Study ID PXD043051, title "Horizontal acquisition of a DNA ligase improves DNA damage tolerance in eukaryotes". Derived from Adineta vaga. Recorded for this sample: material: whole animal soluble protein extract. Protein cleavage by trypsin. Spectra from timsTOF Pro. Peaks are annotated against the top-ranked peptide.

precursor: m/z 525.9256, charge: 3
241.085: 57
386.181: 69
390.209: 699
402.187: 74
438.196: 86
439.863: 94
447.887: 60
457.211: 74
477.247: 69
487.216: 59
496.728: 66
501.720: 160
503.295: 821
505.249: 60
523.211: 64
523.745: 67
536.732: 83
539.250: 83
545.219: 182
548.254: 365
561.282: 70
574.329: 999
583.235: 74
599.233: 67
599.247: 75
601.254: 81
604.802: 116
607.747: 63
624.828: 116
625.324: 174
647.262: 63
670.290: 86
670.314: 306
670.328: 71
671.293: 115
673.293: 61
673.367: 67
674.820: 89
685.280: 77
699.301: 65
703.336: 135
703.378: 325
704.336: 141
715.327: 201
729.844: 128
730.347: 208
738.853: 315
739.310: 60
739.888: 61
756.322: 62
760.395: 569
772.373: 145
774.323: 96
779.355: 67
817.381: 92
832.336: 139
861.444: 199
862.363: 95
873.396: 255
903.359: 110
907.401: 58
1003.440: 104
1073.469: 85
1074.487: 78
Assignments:
ion	m/z
y3	390.21
y4	503.30
y5	574.33
y6	703.38
y7	760.40
y8	861.44
y12++	674.82
y13++	703.34
y14++	738.85
b7	715.33
b9	873.40
b10++	501.72
b11	1073.47
y14-H2O++	729.84
y14-NH3++	730.35
Ranked matches:
- VAGKDDETGEALSQR: confident
Modifications: none; Chemical formula: C63H106N20O27; Theoretical neutral mass: 1574.7536 Da; Precursor error: +0.9 ppm; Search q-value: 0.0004; Protein match: GTP:AMP phosphotransferase, mitochondrial (IZO911_LOCUS39548, A0A819A2P3); Residues whose order the peaks leave open: K4-E7, S13-R15